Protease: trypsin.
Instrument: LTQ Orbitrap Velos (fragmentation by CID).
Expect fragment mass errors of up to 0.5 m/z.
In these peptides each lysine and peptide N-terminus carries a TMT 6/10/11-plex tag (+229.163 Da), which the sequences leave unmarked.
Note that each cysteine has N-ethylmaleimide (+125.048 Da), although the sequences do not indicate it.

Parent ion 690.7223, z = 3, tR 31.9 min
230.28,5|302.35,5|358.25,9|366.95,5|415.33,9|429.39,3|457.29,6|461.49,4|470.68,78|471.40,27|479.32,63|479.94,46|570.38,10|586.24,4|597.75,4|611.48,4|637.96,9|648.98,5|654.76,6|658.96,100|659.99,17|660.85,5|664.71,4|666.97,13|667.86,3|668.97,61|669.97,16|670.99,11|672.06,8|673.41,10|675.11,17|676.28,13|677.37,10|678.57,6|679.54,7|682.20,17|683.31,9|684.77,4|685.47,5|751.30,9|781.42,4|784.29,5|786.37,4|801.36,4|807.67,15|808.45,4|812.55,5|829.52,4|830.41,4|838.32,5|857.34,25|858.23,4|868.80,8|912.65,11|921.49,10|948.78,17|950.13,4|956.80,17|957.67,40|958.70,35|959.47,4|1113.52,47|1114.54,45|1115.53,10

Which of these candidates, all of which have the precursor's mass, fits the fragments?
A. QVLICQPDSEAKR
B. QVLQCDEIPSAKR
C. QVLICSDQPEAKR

QVLICSDQPEAKR (C).

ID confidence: almost certain
Peak labels: 302.35 y3²⁺, 366.95 y4²⁺, 829.52 y5, 415.33 y5²⁺, 957.67 y6, 479.32 y6²⁺, 751.30 y10²⁺, 807.67 y11²⁺, 857.34 y12²⁺, 358.25 b1, 457.29 b2, 570.38 b3, 1113.52 b7, 948.78 b12²⁺, 812.55 y5-NH3, 429.39 a2